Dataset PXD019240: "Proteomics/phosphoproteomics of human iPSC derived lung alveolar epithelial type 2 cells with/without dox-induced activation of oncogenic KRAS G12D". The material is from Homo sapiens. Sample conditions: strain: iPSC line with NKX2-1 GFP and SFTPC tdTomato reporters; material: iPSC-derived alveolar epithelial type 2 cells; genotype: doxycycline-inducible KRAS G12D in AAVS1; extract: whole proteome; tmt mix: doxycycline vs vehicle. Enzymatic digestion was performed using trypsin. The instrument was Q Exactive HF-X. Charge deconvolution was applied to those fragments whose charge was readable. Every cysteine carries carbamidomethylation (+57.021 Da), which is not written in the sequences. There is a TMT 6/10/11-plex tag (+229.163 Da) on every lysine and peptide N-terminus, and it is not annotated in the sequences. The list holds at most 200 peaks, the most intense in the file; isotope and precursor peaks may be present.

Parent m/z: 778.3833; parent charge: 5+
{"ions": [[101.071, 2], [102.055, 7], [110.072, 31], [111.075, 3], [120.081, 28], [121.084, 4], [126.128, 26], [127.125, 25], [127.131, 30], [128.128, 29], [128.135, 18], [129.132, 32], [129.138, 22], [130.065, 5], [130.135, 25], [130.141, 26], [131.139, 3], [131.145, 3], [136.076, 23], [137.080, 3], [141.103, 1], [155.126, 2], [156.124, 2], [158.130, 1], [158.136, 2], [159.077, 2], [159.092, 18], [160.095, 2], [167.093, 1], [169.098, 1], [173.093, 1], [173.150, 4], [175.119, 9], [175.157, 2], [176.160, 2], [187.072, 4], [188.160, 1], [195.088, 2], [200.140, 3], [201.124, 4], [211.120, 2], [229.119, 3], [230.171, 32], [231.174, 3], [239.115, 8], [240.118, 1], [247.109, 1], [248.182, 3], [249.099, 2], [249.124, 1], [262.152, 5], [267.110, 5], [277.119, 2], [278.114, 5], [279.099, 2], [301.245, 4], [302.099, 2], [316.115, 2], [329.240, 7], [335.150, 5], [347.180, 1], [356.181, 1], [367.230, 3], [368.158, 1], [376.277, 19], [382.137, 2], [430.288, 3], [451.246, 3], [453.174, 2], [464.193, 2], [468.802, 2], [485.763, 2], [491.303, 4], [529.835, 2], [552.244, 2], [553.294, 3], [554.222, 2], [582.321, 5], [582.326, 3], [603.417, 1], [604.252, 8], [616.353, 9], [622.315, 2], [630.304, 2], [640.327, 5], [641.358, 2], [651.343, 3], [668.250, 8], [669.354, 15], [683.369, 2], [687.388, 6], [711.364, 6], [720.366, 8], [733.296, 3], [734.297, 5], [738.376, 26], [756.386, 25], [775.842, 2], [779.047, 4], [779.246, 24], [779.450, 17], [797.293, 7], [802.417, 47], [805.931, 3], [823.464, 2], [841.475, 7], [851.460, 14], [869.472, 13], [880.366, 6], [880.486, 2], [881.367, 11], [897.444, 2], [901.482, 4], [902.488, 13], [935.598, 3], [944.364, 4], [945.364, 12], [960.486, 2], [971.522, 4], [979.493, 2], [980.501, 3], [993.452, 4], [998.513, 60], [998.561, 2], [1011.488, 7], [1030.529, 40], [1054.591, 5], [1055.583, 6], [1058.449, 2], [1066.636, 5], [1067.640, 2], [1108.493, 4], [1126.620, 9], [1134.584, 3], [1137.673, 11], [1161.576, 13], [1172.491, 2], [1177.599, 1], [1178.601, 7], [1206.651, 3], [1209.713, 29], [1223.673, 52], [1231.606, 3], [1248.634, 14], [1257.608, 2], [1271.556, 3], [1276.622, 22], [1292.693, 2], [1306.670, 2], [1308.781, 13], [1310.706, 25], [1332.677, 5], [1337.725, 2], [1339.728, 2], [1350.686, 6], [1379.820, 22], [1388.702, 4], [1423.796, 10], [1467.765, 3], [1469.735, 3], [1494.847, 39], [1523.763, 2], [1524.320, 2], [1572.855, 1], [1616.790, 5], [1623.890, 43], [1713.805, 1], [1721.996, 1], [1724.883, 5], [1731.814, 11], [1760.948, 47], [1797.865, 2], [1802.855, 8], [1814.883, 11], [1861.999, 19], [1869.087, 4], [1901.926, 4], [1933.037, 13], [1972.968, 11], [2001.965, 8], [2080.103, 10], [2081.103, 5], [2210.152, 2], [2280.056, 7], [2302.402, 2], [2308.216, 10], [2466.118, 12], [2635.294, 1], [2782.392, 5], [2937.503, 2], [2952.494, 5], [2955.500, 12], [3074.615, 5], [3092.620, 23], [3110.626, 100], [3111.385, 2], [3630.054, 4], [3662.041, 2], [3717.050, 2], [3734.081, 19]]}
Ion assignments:
mz,ion
175.119,y1
603.417,y3
998.561,y6
1055.583,y7
1126.620,y8
1223.673,y9
1310.706,y10
1423.796,y11
1724.883,y14
2635.294,y21
367.230,b1
553.294,b3
640.327,b4
711.364,b5
897.444,b6
1011.488,b7
1523.763,b11
1814.883,b14
1206.651,y9-NH3
1292.693,y10-H2O
622.315,b4-H2O
347.180,b5-H2O^2
1797.865,b14-NH3
683.369,a5
102.055,immonium E
110.072,immonium H
120.081,immonium F
136.076,immonium Y
159.092,immonium W
230.171,cleaved tag
126.128,tag reporter
127.125,tag reporter
127.131,tag reporter
128.128,tag reporter
128.135,tag reporter
129.132,tag reporter
129.138,tag reporter
130.135,tag reporter
130.141,tag reporter
131.139,tag reporter
131.145,tag reporter
111.075,immonium H 13C
121.084,immonium F 13C
137.080,immonium Y 13C
160.095,immonium W 13C
231.174,cleaved tag 13C
Proposed peptide: HGESAWNLENRFSGWYDADLSPAGHEEAKR (very likely, 90%)
PTMs: only the fixed ones
Theoretical neutral mass: 3886.8817 Da
Precursor mass error: -0.4 ppm
Share of listed intensity explained: 32%
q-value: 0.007
From protein: Phosphoglycerate mutase 1 (PGAM1, P18669)
Measured neutral mass: 3886.880 Da
Order not fixed by the main ion series: G2-E3, L8-E9, N10-R11, F12-G14, W15-Y16, D17-D19, H25-E27, A28-K29